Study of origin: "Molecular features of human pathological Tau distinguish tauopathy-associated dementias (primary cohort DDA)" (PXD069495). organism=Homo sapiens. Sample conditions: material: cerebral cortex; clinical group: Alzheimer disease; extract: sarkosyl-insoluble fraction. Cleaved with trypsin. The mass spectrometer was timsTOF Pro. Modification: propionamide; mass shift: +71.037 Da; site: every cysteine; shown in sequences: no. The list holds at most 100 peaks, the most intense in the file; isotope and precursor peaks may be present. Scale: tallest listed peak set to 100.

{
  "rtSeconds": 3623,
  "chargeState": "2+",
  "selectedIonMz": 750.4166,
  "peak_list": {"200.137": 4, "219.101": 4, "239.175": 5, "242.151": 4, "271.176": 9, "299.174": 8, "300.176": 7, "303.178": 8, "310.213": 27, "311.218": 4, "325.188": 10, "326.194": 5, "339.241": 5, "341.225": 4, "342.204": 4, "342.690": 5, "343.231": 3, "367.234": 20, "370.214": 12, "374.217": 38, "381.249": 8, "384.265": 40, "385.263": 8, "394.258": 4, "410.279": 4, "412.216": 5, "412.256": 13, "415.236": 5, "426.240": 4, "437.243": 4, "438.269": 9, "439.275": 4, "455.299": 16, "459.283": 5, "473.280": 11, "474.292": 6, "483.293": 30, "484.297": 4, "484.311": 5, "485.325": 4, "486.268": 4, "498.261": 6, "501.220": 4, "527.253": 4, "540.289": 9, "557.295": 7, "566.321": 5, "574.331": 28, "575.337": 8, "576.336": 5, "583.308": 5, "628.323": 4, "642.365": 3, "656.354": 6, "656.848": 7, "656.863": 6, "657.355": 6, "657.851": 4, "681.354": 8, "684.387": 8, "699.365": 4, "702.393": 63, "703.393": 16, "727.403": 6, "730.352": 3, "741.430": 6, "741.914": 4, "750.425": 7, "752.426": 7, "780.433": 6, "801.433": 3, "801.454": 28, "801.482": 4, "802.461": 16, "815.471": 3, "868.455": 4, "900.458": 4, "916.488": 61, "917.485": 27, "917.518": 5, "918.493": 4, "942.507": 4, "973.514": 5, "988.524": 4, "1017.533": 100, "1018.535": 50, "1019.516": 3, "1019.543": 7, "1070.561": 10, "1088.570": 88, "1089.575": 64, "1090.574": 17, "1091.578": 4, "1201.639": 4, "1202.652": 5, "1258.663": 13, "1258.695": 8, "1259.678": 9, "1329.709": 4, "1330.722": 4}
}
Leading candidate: GLAGLATDVQTVAQR
Match probability: 0.99
Modifications: none; Calculated monoisotopic mass: 1498.8104 Da; Bond coverage: 12 of 14; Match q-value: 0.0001; Protein match: Proteasome subunit beta type-3 (PSMB3, P49720); Position in protein: 52-66; Taxon: Homo sapiens; Measured neutral mass: 1498.819 Da; Cleavage: one end was not made by the enzyme
Interpreted peaks: {"242.15": "b3", "271.18": "a4", "299.17": "b4", "303.18": "y2", "374.22": "y3", "412.26": "b5", "455.30": "a6", "473.28": "y4", "483.29": "b6", "484.30": "b6 iso1", "557.30": "y5-NH3", "566.32": "b7-H2O", "574.33": "y5", "575.34": "y5 iso1", "576.34": "y5 iso2", "656.35": "y13-H2O 2+", "656.85": "y13-NH3 2+", "657.36": "y13-NH3 2+ iso1", "657.85": "y13-NH3 2+ iso2", "681.35": "b8-H2O", "684.39": "y6-H2O", "699.37": "b8", "702.39": "y6", "703.39": "y6 iso1", "741.91": "prec-NH3 2+", "780.43": "b9-H2O", "801.45": "y7", "802.46": "y7 iso1", "916.49": "y8", "917.49": "y8 iso1", "918.49": "y8 iso2", "1017.53": "y9", "1018.54": "y9 iso1", "1019.54": "y9 iso2", "1070.56": "y10-H2O", "1088.57": "y10", "1089.58": "y10 iso1", "1090.57": "y10 iso2", "1091.58": "y10 iso3", "1201.64": "y11", "1202.65": "y11 iso1", "1258.66": "y12", "1329.71": "y13", "1330.72": "y13 iso1"}